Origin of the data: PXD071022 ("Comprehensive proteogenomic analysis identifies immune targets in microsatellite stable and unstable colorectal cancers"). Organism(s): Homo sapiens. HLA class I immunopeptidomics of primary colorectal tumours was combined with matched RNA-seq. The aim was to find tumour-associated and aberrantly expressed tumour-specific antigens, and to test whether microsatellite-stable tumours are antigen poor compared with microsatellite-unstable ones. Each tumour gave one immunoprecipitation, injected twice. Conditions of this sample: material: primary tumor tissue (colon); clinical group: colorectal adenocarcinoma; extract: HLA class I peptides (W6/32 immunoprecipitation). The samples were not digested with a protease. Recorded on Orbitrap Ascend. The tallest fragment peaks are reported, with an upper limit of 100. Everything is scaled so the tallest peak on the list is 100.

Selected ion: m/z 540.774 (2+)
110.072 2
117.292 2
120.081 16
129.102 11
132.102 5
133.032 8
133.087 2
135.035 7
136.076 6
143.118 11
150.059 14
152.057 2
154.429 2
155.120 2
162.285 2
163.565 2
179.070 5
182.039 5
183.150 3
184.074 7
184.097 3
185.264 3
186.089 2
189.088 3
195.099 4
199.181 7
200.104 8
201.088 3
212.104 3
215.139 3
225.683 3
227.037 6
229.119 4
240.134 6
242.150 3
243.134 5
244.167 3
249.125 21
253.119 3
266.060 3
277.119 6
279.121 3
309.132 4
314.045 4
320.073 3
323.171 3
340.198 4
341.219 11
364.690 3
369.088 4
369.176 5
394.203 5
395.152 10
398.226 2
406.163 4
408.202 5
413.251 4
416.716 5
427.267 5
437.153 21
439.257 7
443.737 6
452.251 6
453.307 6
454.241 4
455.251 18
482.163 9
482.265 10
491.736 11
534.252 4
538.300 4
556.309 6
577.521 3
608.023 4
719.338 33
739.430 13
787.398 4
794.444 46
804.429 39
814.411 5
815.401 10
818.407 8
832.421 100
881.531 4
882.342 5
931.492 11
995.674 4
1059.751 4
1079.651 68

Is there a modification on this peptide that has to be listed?
No, none to report.

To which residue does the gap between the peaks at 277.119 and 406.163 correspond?
The gap equals 129.044 and corresponds to glutamate (E), which has a residue mass of 129.043.

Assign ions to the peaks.
150.059	y1
249.125	y2
804.429	y7
277.119	b2
406.163	b3
534.252	b4
719.338	b6
832.421	b7
416.716	b7++
931.492	b8
787.398	y7-NH3
394.203	y7-NH3++
814.411	b7-H2O
815.401	b7-NH3
408.202	b7-NH3++
427.267	int. KANI
120.081	imm(F)

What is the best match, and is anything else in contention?
1) FEEKANIVM (99%)